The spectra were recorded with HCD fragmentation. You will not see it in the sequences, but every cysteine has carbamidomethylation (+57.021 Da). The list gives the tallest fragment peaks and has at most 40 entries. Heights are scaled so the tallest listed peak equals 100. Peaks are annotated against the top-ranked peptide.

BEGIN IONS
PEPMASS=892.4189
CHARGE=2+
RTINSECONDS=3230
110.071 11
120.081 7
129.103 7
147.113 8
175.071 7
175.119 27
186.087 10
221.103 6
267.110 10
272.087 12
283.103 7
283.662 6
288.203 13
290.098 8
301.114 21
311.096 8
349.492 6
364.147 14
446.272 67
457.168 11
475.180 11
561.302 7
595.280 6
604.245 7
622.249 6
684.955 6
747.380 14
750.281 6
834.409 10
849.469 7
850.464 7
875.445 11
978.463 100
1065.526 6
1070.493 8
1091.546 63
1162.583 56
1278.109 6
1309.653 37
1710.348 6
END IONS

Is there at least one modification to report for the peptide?
No modification to report.

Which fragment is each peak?
- 175.119: y1+
- 288.203: y2+
- 446.272: y4+
- 561.302: y5+
- 747.380: y6+
- 834.409: y7+
- 978.463: y9+
- 1091.546: y10+
- 1162.583: y11+
- 1309.653: y12+
- 175.071: b2+
- 290.098: b3+
- 475.180: b5+
- 622.249: b6+
- 272.087: b3-H2O+
- 457.168: b5-H2O+
- 186.087: int. GQ
- 301.114: int. DGQ
- 120.081: immonium F

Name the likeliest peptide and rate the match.
SSDGQFALSGSWDGTLR, probability 0.99

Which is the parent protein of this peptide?
Small ribosomal subunit protein RACK1 (RACK1, P63244), residues 72 to 88.

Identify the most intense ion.
m/z 978.463 represents y9+, namely the last 9 residues (SGSWDGTLR), charge 1+.